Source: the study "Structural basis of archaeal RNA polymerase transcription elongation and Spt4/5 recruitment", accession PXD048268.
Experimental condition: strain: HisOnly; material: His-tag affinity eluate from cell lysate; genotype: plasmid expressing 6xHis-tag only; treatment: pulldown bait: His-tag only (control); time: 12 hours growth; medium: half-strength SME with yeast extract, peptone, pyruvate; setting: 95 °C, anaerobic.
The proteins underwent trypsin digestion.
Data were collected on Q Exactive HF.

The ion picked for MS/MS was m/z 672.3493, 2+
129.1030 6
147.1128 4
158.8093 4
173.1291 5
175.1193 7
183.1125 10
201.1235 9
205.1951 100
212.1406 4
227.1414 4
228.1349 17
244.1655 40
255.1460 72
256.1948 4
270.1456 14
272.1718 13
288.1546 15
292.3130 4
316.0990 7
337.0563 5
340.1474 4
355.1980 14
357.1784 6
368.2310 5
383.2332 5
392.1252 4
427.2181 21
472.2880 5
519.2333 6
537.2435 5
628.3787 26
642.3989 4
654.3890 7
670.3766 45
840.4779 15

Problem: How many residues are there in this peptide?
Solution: A total of 12 residues.

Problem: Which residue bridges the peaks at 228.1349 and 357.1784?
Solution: The gap amounts to 129.0435; the matching residue is glutamate (E) at residue mass 129.0426.

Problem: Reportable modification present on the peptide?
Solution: Yes, oxidation on M4.

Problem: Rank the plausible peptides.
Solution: LNEM[Oxidation]GLPTVEPK
Estimated confidence: confident, 99%

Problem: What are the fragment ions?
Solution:
129.1030,y1-H2O
147.1128,y1
227.1414,y2-NH3
228.1349,b2
244.1655,y2
340.1474,b3-NH3
355.1980,y3-H2O
357.1784,b3
383.2332,y7-H2O^2
427.2181,internal-PTVE
670.3766,y6
840.4779,y8